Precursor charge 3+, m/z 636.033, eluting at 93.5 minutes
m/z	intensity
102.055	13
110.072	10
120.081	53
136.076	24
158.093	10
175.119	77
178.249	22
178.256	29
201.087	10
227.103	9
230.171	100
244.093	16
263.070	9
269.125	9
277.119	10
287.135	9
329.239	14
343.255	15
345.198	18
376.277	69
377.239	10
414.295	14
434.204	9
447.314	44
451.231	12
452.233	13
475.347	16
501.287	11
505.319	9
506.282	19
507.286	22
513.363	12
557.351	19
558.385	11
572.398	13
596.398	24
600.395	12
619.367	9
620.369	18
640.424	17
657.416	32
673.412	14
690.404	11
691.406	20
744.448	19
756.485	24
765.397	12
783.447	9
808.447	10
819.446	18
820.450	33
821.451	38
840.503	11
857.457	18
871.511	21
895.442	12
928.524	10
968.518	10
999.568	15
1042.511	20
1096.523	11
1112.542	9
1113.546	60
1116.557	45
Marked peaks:
* 376.277 = y1 +K(+229.16)
* 475.347 = y2 +V
* 808.447 = y5 +ADM(+15.99)
* 414.295 = b2 +(+229.16)-AL
* 513.363 = b3 +V
* 600.395 = b4 +S
* 657.416 = b5 +G
* 756.485 = b6 +V
* 871.511 = b7 +D
* 999.568 = b8 +Q
* 558.385 = y3-CH4SO
* 673.412 = y4-CH4SO
* 744.448 = y5-CH4SO
* 572.398 = a4
* 230.171 = whole tag
Peptide call: (+229.16)-ALVSGVDQVADM(+15.99)VK(+229.16)
Estimated probability: 0.98
PTMs: a TMT 6/10/11-plex tag on the N-terminus, oxidation on M12 and a TMT 6/10/11-plex tag on K14 | Molecular formula: C77[13C]8H146N18[15N]2O26S | Theoretical neutral mass: 1905.0647 Da | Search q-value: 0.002 | Protein: 60 kDa chaperonin (Dhaf_0735, B8FW13) | Residues: 6-19 | Organism: Desulfitobacterium hafniense | Observed mass: 1905.077 Da | Residues the ladder does not order: A1-L2, A10-M12

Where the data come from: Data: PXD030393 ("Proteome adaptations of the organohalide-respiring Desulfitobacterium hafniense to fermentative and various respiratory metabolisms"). The sample was obtained from Desulfitobacterium hafniense DCB-2. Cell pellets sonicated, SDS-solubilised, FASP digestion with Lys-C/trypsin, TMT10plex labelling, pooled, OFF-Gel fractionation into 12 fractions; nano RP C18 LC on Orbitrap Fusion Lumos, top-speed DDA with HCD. The sample: strain: DCB-2; material: cells; extract: OFF-Gel peptide fraction; fraction: 01. Enzymatic digestion was performed using trypsin. The fragmentation method was HCD, and the measurements were made on Orbitrap Fusion Lumos.